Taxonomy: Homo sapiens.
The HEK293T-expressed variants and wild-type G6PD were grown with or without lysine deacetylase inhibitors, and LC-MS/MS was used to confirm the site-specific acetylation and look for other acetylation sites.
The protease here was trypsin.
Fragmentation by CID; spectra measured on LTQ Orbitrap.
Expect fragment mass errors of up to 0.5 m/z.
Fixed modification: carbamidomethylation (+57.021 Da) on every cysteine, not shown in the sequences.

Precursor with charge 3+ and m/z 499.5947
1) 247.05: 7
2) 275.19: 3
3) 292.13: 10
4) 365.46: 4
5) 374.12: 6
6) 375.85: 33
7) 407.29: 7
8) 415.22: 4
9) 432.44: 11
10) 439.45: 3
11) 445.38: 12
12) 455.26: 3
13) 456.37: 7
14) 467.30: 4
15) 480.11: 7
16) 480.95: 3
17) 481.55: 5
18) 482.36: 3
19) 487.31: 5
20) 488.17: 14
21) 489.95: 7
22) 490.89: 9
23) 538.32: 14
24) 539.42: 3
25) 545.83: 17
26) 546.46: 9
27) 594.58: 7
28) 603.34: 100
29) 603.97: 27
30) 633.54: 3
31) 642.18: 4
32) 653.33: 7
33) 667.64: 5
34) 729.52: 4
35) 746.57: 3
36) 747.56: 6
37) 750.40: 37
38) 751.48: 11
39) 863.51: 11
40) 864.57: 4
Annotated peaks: y3 +YER (467.30), y4 +A (538.32), y5 +D (653.33), y6 +P (750.40), y6++ (375.85), y7 +L (863.51), y7++ (432.44), y9++ +VK (545.83), y10++ +N[Deamidated] (603.34), y11++ +K (667.64), y11+++ (445.38), b2 +YK (292.13), b3 +N[Deamidated] (407.29), b6 +VKL (747.56), b2-NH3 (275.19), b6-H2O (729.52), y4 13C (539.42), y6 13C (751.48), y7 13C (864.57)
Peptide call: YKN[Deamidated]VKLPDAYER (0.98)
PTMs: deamidation on N3
Elemental formula: C68H105N17O21
Explained intensity: 68%
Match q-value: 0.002
From protein: Glucose-6-phosphate 1-dehydrogenase (G6PD, P11413)
Residues: 428-439